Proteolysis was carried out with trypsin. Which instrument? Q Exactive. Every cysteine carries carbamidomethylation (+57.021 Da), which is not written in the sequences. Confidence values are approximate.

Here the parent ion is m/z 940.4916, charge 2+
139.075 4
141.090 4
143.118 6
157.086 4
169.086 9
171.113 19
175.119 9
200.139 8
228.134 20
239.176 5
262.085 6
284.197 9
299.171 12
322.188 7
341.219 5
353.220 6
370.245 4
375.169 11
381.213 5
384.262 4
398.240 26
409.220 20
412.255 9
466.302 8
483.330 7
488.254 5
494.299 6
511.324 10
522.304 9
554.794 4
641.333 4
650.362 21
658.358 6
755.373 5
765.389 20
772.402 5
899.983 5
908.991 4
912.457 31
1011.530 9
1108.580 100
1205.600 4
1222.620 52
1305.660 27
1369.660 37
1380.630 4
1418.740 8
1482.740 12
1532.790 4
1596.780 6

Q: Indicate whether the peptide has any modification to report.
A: Yes. On the peptide: oxidation on M6.

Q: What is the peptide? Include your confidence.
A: VALNIM[Oxidation]NPVFDQLSFR (very strong, 99%)

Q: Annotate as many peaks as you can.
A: 175.119 y1+, 322.188 y2+, 409.220 y3+, 522.304 y4+, 650.362 y5+, 765.389 y6+, 912.457 y7+, 1011.530 y8+, 1108.580 y9+, 554.794 y9++, 1222.620 y10+, 1369.660 y11+, 1482.740 y12+, 1596.780 y13+, 171.113 b2+, 284.197 b3+, 398.240 b4+, 511.324 b5+, 658.358 b6+, 772.402 b7+, 1205.600 y10-NH3+, 1305.660 y11-CH4SO+, 1418.740 y12-CH4SO+, 1532.790 y13-CH4SO+, 381.213 b4-NH3+, 494.299 b5-NH3+, 641.333 b6-NH3+, 755.373 b7-NH3+, 143.118 a2+, 370.245 a4+, 483.330 a5+, 200.139 LN-CO internal, 228.134 LN internal, 262.085 M[Oxidation]N internal, 299.171 ALN internal, 341.219 LNI internal, 375.169 NIM[Oxidation] internal, 412.255 ALNI internal, 488.254 LNIM[Oxidation] internal

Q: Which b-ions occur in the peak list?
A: b2, b3, b4, b5, b6 and b7.

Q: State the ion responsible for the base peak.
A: m/z 1108.580, ion y9+, the last 9 residues (PVFDQLSFR), charge 1+.

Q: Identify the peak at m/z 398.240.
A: The ion at m/z 398.240 is b4+, corresponding to the first 4 residues (VALN), charge 1+.

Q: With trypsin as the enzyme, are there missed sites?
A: Missed sites: 0.